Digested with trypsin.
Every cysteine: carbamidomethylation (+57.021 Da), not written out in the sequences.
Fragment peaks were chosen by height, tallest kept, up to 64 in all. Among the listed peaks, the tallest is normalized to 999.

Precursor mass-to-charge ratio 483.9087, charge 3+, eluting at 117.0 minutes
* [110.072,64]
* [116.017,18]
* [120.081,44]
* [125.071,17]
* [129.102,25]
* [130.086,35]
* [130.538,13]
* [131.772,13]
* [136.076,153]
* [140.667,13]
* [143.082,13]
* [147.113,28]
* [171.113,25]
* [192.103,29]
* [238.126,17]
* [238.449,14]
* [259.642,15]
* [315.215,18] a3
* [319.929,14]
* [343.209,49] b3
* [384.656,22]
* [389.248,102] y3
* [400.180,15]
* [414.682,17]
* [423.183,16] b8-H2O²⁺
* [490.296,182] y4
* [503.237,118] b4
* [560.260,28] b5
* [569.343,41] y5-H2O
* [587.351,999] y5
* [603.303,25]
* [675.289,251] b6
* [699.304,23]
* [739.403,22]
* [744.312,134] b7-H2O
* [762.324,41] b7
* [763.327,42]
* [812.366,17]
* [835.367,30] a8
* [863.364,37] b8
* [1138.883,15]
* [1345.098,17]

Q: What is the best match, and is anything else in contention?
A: RSVCGDSTPTLTR (0.99)

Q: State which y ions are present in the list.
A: y3, y4 and y5.

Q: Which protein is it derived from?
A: DUF262 domain-containing protein (BIZ48_03010, A0A1Q9J9W1, Helicobacter pylori), residues 371 to 383; it is shared, with other genes numbering 1.